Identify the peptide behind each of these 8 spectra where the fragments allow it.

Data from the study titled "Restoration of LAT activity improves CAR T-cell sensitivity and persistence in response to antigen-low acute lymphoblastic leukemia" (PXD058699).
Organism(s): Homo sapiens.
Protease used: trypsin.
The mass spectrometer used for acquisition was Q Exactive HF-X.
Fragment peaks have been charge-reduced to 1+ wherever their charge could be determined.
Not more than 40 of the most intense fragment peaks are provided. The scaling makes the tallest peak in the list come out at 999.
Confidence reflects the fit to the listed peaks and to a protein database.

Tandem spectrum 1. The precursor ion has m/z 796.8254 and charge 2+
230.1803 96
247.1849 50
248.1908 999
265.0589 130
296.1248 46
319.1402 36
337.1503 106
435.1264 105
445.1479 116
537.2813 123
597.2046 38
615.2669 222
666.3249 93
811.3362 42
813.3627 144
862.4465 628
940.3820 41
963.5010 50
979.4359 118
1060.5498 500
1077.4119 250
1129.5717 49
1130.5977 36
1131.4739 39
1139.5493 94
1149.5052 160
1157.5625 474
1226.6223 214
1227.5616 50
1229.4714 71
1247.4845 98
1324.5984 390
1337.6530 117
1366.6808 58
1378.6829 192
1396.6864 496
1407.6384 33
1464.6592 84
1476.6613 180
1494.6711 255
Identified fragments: {"248.1908": "y_2", "537.2813": "y_5", "666.3249": "y_6", "862.4465": "y_8", "963.5010": "y_9", "1060.5498": "y_10", "1324.5984": "y_12", "230.1803": "y_2-H2O", "1129.5717": "y_11-H3PO4", "1226.6223": "y_12-H3PO4", "1407.6384": "y_13-H2O", "435.1264": "b_4-H3PO4", "1247.4845": "b_12-H3PO4", "265.0589": "PS(+79.97) internal", "615.2669": "PVESSD internal"}
Call: S(+79.97)TPS(+79.97)PTPVESSDPK(+4.03) - tentative, 60%; ST(+79.97)PS(+79.97)PTPVESSDPK(+4.03) - doubtful, 35%
Too few site-determining ions to place the modification firmly.

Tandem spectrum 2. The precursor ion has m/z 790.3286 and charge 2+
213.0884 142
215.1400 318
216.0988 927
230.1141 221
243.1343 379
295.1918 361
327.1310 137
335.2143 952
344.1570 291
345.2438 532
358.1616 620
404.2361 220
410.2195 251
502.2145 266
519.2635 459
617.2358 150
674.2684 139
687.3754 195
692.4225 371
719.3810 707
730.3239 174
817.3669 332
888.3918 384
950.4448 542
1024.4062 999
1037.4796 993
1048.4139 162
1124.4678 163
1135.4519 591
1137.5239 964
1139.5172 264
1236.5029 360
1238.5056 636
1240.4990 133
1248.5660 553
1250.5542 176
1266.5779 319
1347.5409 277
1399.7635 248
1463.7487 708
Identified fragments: none
Call: no reliable match

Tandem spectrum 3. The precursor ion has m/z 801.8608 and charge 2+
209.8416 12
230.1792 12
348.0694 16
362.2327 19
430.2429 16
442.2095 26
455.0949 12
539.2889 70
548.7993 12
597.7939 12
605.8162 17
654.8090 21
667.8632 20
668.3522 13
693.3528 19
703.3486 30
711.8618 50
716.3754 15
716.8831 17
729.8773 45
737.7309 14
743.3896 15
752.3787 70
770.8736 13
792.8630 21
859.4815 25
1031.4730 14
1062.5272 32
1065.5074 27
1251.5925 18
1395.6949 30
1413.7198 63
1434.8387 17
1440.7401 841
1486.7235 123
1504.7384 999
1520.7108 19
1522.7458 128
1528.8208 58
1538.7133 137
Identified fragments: {"539.2889": "y_5", "859.4815": "y_8", "430.2429": "y_8^2", "597.7939": "y_11^2", "1251.5925": "y_12", "654.8090": "y_13^2", "548.7993": "y_11-H3PO4^2", "605.8162": "y_13-H3PO4^2", "442.2095": "b_5-CH4SO", "792.8630": "prec-H2O^2"}
Call: M(+15.99)FGGPGT(+79.97)ASR(+6.02)PSSSR(+6.02) - fairly confident, 85%

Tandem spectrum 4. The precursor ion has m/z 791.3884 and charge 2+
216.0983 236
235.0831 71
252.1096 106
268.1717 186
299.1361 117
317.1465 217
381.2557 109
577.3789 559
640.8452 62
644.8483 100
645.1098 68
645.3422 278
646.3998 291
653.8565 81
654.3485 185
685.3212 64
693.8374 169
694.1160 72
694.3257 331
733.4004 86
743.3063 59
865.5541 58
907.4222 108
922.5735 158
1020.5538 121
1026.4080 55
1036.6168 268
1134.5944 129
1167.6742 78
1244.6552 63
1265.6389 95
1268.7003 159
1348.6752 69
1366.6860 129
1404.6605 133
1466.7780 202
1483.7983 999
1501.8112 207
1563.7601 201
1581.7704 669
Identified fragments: {"268.1717": "y_2", "381.2557": "y_3", "577.3789": "y_5", "1020.5538": "y_9", "1134.5944": "y_10", "1265.6389": "y_11", "1366.6860": "y_12", "216.0983": "b_2", "317.1465": "b_3", "646.3998": "y_6-H3PO4", "865.5541": "y_8-H3PO4", "922.5735": "y_9-H3PO4", "1036.6168": "y_10-H3PO4", "1268.7003": "y_12-H3PO4", "1348.6752": "y_12-H2O", "299.1361": "b_3-H2O", "907.4222": "b_9-H3PO4", "1581.7704": "prec"}
Call: TNTMNGSK(+4.03)S(+79.97)PVISR(+6.02) - fairly confident, 95%

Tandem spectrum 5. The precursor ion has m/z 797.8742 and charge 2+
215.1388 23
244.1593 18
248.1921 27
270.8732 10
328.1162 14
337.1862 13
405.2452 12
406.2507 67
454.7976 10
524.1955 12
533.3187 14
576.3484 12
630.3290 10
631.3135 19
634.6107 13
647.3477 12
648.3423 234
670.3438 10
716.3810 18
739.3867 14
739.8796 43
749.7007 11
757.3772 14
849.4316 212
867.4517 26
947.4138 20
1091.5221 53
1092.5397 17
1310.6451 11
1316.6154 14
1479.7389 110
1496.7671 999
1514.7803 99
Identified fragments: {"406.2507": "y_3", "947.4138": "y_7", "533.3187": "b_4", "648.3423": "b_5", "849.4316": "y_7-H3PO4", "630.3290": "b_5-H2O", "631.3135": "b_5-NH3", "1091.5221": "b_9-H3PO4", "1316.6154": "b_11-H3PO4"}
Call: R(+6.02)LQEDPNYS(+79.97)PQR(+6.02) - tentative, 60%

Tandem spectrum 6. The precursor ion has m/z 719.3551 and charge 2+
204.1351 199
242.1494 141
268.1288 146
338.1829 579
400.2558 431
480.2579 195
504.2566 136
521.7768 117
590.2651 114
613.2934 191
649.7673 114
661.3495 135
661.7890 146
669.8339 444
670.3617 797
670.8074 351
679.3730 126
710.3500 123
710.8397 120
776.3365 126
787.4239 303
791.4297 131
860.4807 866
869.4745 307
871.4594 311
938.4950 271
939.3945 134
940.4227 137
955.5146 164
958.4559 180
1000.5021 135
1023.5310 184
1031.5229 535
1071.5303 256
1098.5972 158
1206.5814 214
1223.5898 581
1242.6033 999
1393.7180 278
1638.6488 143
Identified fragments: {"958.4559": "y_9", "242.1494": "b_2", "480.2579": "b_4", "860.4807": "y_9-H3PO4", "1098.5972": "y_11-H3PO4", "590.2651": "y_11-NH3^2", "670.3617": "prec-H3PO4^2", "710.3500": "prec-H2O^2", "710.8397": "prec-NH3^2"}
Call: LQTHPS(+79.97)LASQGSK(+4.03) - doubtful, 25%; LQTHPSLAS(+79.97)QGSK(+4.03) - doubtful, 10%; LQTHPSLASQGS(+79.97)K(+4.03) - doubtful, 10%
Too few site-determining ions to place the modification firmly.

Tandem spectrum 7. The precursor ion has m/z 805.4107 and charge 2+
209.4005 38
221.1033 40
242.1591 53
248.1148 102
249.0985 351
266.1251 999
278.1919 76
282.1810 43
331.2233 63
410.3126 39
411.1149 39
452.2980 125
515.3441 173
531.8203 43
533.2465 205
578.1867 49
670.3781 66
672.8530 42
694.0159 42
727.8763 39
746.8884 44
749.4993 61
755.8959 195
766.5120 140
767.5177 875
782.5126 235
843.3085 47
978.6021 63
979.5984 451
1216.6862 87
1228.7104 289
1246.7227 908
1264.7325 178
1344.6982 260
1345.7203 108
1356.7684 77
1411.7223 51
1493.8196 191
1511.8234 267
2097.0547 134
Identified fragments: {"278.1919": "y_2", "410.3126": "y_3", "767.5177": "y_6", "979.5984": "y_8", "1344.6982": "y_11", "672.8530": "y_11^2", "266.1251": "b_2", "843.3085": "b_7", "531.8203": "y_9-H3PO4^2", "1246.7227": "y_11-H3PO4", "727.8763": "y_12-H2O^2", "248.1148": "b_2-H2O", "249.0985": "b_2-NH3", "533.2465": "b_5-H3PO4", "578.1867": "PST(+79.97)PD internal"}
Call: HQPST(+79.97)PDPFLK(+4.03)PR(+6.02) - confident, 98%

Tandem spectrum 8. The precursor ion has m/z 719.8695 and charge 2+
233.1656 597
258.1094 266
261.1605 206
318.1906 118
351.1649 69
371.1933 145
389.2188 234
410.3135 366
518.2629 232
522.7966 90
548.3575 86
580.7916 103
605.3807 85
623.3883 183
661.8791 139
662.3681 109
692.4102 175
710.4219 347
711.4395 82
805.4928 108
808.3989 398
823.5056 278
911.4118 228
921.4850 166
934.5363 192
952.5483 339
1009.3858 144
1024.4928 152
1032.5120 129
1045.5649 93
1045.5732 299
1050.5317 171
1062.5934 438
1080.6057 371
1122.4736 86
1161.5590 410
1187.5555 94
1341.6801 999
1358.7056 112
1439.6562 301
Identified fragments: {"410.3135": "y_3", "808.3989": "y_7", "921.4850": "y_8", "1050.5317": "y_9", "261.1605": "b_2", "389.2188": "b_3", "518.2629": "b_4", "623.3883": "y_6-H3PO4", "710.4219": "y_7-H3PO4", "823.5056": "y_8-H3PO4", "952.5483": "y_9-H3PO4", "1032.5120": "y_9-H2O", "1080.6057": "y_10-H3PO4", "1161.5590": "y_10-NH3", "580.7916": "y_10-H2O^2", "233.1656": "a_2", "258.1094": "QE internal", "371.1933": "IQE internal"}
Call: FIQELSGSS(+79.97)PK(+4.03)R(+6.02) - fairly confident, 90%; FIQELSGS(+79.97)SPK(+4.03)R(+6.02) - doubtful, 10%
Too few site-determining ions to place the modification firmly.